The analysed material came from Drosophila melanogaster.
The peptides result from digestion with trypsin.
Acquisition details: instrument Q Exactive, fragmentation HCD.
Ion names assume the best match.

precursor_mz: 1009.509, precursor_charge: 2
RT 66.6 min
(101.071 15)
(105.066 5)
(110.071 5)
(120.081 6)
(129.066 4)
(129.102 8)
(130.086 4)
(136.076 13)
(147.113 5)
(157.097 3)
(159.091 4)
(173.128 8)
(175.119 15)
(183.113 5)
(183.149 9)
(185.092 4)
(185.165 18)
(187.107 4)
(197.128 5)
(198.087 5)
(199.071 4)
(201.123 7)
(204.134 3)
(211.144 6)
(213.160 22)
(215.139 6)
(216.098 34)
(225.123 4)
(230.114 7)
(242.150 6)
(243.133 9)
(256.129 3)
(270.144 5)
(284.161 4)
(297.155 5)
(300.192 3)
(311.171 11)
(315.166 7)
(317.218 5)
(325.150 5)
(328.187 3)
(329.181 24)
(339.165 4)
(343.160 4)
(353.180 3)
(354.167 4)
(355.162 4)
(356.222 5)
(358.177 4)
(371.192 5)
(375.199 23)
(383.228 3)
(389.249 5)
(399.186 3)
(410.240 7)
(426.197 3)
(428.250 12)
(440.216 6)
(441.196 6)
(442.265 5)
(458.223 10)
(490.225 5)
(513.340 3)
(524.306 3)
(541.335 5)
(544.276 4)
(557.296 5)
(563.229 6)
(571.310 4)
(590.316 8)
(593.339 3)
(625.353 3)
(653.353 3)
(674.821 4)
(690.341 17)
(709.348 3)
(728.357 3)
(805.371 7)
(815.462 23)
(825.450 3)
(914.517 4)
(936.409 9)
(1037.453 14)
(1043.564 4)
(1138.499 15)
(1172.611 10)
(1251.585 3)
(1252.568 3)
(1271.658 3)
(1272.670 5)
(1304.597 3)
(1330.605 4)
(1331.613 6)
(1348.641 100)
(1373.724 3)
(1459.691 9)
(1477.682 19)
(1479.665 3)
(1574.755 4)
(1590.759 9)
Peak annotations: y1 +R (175.119), y3 +AE (375.199), y4 +D (490.225), y6 +TV (690.341), y7 +D (805.371), y8 +M (936.409), y9 +T (1037.453), y10 +T (1138.499), y11 +L (1251.585), y12 +P (1348.641), y12^2 (674.821), y13 +E (1477.682), y14 +L (1590.759), b2 +LV (213.160), b3 +S (300.192), b4 +Q (428.250), b5 +L (541.335), y12-17 (1331.613), b4-18 (410.240), b5-17 (524.306), b6-17 (653.353), a2 (185.165), a5 (513.340), internal TV-28 (173.128), internal TV-18 (183.113), internal PL-28 (183.149), internal VS (187.107), internal LT-18 (197.128), internal SQ-18 (198.087), internal TV (201.123), internal PL (211.144), internal LT (215.139), internal SQ (216.098), internal LE-18 (225.123), internal QL (242.150), internal LE (243.133), internal VSQ-18 (297.155), internal SQL-18 (311.171), internal VSQ (315.166), internal SQL (329.181), internal QLE-18 (353.180), internal QLE (371.192), internal SQLE (458.223), internal PLTTM (544.276), imm Q (101.071)
Top candidate: LVSQLEPLTTMDTVDAER - 0.99
Molecular formula: C85H144N22O32S; Monoisotopic mass: 2017.0038 Da; Protein: RE22038p (Dmel\CG2202, Q9VZ63); Residues: 27-44; Organism: Drosophila melanogaster; Precursor neutral mass: 2017.003 Da; Residues the ladder does not order: L1-V2, T13-V14, A16-E17